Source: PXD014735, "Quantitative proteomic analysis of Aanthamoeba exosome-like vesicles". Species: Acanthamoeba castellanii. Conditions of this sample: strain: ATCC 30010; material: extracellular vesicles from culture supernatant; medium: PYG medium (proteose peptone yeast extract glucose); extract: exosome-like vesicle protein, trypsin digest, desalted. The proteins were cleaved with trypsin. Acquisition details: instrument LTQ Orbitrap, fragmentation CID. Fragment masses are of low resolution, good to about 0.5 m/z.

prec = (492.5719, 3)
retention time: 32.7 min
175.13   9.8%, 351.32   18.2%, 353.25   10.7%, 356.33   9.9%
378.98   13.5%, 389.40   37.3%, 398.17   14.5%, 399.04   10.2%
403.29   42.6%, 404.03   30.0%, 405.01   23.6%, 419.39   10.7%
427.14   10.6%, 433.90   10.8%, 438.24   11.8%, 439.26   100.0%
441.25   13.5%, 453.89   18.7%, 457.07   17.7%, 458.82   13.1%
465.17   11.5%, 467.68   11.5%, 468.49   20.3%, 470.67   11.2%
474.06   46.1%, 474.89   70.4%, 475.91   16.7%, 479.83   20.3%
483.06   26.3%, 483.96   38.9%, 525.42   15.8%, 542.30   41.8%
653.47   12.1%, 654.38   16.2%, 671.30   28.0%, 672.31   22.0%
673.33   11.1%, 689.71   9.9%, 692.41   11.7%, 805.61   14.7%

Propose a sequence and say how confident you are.
1. YKEDVGLEDAVHT (0.99)

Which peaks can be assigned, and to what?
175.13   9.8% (?), 351.32   18.2% (?), 353.25   10.7% (?), 356.33   9.9% (y3)
378.98   13.5% (?), 389.40   37.3% (?), 398.17   14.5% (?), 399.04   10.2% (?)
403.29   42.6% (b7++), 404.03   30.0% (?), 405.01   23.6% (?), 419.39   10.7% (?)
427.14   10.6% (y4), 433.90   10.8% (?), 438.24   11.8% (?), 439.26   100.0% (?)
441.25   13.5% (?), 453.89   18.7% (?), 457.07   17.7% (?), 458.82   13.1% (b8-H2O++)
465.17   11.5% (?), 467.68   11.5% (b8++), 468.49   20.3% (?), 470.67   11.2% (y9++)
474.06   46.1% (?), 474.89   70.4% (?), 475.91   16.7% (?), 479.83   20.3% (?)
483.06   26.3% (?), 483.96   38.9% (?), 525.42   15.8% (b9++), 542.30   41.8% (y5)
653.47   12.1% (?), 654.38   16.2% (?), 671.30   28.0% (y6), 672.31   22.0% (?)
673.33   11.1% (?), 689.71   9.9% (?), 692.41   11.7% (b6), 805.61   14.7% (b7)